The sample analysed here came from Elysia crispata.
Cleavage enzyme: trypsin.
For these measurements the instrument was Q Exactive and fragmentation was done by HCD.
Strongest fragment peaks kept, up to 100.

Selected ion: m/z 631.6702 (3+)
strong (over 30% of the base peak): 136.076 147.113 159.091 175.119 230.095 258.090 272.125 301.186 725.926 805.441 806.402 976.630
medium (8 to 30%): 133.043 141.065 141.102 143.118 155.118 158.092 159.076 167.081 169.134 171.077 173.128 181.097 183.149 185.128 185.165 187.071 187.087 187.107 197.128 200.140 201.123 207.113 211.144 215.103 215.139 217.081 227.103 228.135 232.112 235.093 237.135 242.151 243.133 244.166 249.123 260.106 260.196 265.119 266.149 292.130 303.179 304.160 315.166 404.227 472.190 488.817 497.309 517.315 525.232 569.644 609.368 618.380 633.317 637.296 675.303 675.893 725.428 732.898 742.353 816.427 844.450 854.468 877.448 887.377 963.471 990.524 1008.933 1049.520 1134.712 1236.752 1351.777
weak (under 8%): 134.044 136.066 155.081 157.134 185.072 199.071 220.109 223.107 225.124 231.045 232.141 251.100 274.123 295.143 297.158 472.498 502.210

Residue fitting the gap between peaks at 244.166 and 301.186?
Between the peaks lies a gap of 57.020, matching glycine (G), for which the residue mass is 57.021.

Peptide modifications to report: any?
Yes, the peptide bears carbamidomethylation on C4.

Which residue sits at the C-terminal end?
K, lysine.

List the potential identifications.
GEPC[Carbamidomethyl]VDTGTPIRIPVGPK (confident)

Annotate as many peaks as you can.
133.043 [imm(C(cam))], 134.044 [imm(C(cam)) isotope], 147.113 [y1], 159.076 [a2], 187.071 [b2], 244.166 [y2], 301.186 [y3], 472.190 [int(PC[Carbamidomethyl]VD)], 488.817 [y9^2], 497.309 [y5], 569.644 [y16^3], 609.368 [y12-H2O^2], 618.380 [y12^2], 675.893 [y13^2], 725.428 [y14^2], 725.926 [y14^2 isotope], 805.441 [y15^2], 816.427 [b16-H2O^2], 976.630 [y9], 1134.712 [y11]